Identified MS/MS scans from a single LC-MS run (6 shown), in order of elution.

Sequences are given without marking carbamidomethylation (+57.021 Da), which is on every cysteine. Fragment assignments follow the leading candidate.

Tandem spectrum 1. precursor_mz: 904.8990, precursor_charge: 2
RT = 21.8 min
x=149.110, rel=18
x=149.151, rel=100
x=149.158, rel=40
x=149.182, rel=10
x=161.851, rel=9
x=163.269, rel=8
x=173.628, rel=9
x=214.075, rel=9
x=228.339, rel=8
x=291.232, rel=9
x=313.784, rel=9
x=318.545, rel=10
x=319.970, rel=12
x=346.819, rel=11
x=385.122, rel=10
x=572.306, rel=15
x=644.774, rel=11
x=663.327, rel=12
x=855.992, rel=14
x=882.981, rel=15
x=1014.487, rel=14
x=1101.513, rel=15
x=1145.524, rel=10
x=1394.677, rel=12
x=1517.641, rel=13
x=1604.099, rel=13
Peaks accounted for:
572.306,y5
1014.487,y9
1101.513,y10
1517.641,y14
Candidate peptides: {"YKDDADSPTEDGDKPR": 0.90}
PTMs: none; Bonds covered: 4 of 15; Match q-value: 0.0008; Protein match: E3 ubiquitin-protein ligase MGRN1 (MGRN1, O60291); Residues: 100-115; Observed mass: 1807.783 Da

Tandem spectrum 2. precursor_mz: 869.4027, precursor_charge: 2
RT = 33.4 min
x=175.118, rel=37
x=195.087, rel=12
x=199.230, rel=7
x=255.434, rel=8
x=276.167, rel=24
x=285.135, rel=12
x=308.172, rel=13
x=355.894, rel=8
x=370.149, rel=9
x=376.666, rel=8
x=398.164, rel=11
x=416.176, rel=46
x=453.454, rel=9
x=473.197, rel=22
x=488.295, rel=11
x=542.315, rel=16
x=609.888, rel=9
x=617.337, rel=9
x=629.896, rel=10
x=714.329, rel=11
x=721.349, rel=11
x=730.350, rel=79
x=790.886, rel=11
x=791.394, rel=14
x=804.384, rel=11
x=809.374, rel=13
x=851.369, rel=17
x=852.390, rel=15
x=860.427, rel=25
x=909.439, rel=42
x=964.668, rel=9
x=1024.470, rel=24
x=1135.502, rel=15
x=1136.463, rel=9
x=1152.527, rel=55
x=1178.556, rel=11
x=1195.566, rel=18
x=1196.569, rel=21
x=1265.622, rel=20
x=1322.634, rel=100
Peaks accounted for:
175.118,y1
195.087,internal-HG
285.135,internal-FH
308.172,internal-HGI
398.164,b3-H2O
416.176,b3
473.197,b4
488.295,y4
617.337,y5
721.349,y12-H2O 2+
730.350,y12 2+
909.439,y7
1024.470,y8
1135.502,y9-NH3
1152.527,y9
1265.622,y10
1322.634,y11
Candidate peptides: {"MFHGIQDYEENKAR": 0.99}
PTMs: none; Bonds covered: 9 of 13; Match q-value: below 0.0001; Protein match: Phytanoyl-CoA dioxygenase, peroxisomal (PHYH, O14832); Residues: 232-245; Observed mass: 1736.791 Da

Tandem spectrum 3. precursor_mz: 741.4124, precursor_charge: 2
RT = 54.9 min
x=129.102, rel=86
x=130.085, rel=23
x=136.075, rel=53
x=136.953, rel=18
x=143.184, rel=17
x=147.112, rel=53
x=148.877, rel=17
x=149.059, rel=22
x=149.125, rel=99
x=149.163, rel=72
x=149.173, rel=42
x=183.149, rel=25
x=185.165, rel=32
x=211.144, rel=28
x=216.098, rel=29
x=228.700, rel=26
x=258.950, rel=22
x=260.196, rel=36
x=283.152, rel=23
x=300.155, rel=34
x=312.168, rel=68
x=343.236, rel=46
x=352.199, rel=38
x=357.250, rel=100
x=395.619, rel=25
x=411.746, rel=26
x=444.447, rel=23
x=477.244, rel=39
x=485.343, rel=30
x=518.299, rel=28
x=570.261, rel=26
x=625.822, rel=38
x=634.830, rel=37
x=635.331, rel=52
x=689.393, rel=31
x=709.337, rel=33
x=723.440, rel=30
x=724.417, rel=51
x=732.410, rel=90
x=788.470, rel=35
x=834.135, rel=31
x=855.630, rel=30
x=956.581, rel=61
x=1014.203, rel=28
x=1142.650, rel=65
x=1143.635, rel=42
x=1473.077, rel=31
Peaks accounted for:
129.102,y1-H2O
130.085,y1-NH3
147.112,y1
260.196,y2
300.155,internal-LGE
357.250,y3
485.343,y4
732.410,prec-H2O 2+
956.581,y9
1142.650,y11
Candidate peptides: {"EPLGEDSVGLKPLK": 0.90}
PTMs: none; Bonds covered: 6 of 13; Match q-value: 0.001; Protein match: Neurogenic locus notch homolog protein 1 (NOTCH1, P46531); Residues: 1785-1798; Observed mass: 1480.810 Da

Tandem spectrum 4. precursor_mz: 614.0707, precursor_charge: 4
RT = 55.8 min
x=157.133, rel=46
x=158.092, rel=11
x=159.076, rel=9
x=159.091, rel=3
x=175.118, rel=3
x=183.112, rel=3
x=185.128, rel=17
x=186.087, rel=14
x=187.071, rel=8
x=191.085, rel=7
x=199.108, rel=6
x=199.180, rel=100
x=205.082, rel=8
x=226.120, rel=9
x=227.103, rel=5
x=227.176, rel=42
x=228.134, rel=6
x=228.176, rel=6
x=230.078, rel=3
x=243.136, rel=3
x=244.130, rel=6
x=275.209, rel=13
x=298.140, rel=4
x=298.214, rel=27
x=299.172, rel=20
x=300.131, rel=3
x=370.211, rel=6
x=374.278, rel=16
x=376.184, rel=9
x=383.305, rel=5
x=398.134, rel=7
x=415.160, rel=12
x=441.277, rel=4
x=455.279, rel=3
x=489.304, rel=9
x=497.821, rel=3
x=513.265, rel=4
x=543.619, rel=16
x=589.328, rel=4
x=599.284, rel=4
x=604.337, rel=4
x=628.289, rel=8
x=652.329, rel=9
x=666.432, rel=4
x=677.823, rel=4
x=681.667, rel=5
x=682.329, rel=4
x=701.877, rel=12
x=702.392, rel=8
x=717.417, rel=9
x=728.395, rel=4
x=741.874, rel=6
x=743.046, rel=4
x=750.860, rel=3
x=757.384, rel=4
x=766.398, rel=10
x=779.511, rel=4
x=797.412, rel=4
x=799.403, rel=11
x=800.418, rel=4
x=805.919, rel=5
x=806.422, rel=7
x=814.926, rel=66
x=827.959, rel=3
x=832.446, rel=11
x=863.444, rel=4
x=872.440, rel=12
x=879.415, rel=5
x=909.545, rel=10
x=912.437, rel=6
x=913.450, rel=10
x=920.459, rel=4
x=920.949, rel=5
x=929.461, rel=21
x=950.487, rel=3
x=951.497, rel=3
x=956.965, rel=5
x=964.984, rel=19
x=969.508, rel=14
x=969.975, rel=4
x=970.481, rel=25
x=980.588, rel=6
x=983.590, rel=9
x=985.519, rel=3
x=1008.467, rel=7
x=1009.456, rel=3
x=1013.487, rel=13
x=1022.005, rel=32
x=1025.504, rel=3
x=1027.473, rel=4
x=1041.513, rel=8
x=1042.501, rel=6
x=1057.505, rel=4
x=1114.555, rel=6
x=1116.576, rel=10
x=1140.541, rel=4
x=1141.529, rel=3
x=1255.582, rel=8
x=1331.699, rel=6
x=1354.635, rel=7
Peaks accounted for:
157.133,internal-IA-CO
158.092,internal-NA-CO
159.076,internal-AS
185.128,internal-IA
186.087,internal-NA
199.108,internal-PE-CO
199.180,a2
227.103,internal-PE
227.176,b2
228.134,internal-IN
230.078,internal-ND
275.209,y2
298.140,internal-PEA
298.214,b3
299.172,internal-AIN
300.131,internal-NAN
370.211,internal-AINA
374.278,y3
415.160,internal-NAND
489.304,y4
543.619,y14 3+
604.337,y5
681.667,y18 3+
701.877,y12 2+
717.417,y6
743.046,y20 3+
757.384,y13-H2O 2+
766.398,y13 2+
805.919,y14-H2O 2+
806.422,y14-NH3 2+
814.926,y14 2+
832.446,y7
863.444,y15-H2O 2+
872.440,y15 2+
920.459,y16-H2O 2+
920.949,y16-NH3 2+
929.461,y16 2+
951.497,y8-H2O
964.984,y17 2+
969.508,y8
1013.487,y18-NH3 2+
1022.005,y18 2+
1116.576,y9
1331.699,y11
Candidate peptides: {"LIAINANDPEASKFHDIDDVKK": 0.99}
PTMs: none; Bonds covered: 18 of 21; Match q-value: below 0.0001; Protein match: Inorganic pyrophosphatase 2, mitochondrial (PPA2, Q9H2U2); Residues: 204-225; Observed mass: 2452.254 Da

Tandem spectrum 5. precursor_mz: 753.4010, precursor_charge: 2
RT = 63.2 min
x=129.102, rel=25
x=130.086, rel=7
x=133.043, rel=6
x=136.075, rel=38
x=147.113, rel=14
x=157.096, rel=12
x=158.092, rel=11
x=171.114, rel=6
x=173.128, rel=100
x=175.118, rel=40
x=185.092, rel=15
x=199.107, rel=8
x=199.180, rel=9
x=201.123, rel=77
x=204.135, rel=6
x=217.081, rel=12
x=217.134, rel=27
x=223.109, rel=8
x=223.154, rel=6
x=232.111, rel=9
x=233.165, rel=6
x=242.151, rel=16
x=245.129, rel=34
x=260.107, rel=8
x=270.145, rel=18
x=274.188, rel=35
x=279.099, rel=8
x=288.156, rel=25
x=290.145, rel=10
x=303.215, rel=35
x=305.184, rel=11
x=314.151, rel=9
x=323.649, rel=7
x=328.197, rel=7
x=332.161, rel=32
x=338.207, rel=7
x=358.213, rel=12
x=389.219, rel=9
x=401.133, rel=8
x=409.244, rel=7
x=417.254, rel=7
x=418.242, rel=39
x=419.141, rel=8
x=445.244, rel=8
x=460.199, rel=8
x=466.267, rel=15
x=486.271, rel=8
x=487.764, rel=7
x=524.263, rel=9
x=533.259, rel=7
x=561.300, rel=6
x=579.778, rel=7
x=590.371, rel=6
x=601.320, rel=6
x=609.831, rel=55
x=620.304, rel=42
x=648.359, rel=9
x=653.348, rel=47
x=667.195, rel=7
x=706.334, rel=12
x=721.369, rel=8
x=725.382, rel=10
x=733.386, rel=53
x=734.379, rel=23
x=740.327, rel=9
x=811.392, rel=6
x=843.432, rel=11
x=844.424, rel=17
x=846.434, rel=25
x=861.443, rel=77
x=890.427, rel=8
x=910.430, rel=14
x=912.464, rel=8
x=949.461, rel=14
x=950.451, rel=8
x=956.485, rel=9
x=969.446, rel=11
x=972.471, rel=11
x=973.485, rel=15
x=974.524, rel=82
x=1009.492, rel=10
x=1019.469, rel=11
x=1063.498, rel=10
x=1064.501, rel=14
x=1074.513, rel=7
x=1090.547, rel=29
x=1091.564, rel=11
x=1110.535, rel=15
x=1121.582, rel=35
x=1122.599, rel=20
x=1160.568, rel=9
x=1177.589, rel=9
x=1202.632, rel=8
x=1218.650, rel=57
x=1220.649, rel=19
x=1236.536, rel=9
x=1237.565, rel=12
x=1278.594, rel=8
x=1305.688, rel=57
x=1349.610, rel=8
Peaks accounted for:
129.102,y1-H2O
130.086,y1-NH3
147.113,y1
157.096,internal-SP-CO
173.128,a2
185.092,internal-SP
201.123,b2
217.134,internal-PF-CO
242.151,internal-LQ
245.129,internal-PF
270.145,b3-H2O
288.156,b3
303.215,y2
314.151,internal-SPF-H2O
332.161,internal-SPF
358.213,internal-PFL
389.219,internal-FLQ
418.242,y3
445.244,internal-SPFL
486.271,internal-PFLQ
487.764,y8 2+
533.259,y4
561.300,y9 2+
601.320,y10-NH3 2+
609.831,y10 2+
620.304,y5
653.348,y11 2+
733.386,y6
843.432,y7-H2O
844.424,y7-NH3
861.443,y7
974.524,y8
1121.582,y9
1218.650,y10
1305.688,y11
Candidate peptides: {"TVSPFLQLSDDRK": 0.99}
PTMs: none; Bonds covered: 11 of 12; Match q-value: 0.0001; Protein match: B box and SPRY domain-containing protein (BSPRY, Q5W0U4); Residues: 238-250; Observed mass: 1504.787 Da

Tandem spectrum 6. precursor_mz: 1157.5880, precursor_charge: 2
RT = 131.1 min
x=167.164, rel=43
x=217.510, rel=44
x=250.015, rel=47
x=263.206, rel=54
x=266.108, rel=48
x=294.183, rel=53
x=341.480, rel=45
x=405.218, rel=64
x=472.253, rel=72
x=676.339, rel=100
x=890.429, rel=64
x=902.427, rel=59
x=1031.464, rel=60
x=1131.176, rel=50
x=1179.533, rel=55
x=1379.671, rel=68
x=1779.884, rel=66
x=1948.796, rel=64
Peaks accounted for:
294.183,y2
405.218,y3-NH3
472.253,b4
676.339,b6
890.429,b16 2+
902.427,b8
1031.464,b9
1779.884,b16
Candidate peptides: {"SRLDGFPEEFSISSNIIQFK": 0.90}
PTMs: none; Bonds covered: 6 of 19; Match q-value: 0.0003; Protein match: BTB/POZ domain-containing protein KCTD4 (KCTD4, Q8WVF5); Residues: 178-197; Observed mass: 2313.161 Da

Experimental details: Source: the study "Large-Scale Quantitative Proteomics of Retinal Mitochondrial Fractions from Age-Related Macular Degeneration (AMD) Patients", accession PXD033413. The biological source of the sample is Homo sapiens. Sample details: material: retinal pigment epithelium, organelle-enriched fraction; clinical group: no AMD (Minnesota Grading System stage 1). Enzyme: trypsin. Acquisition was done on Orbitrap Fusion Lumos.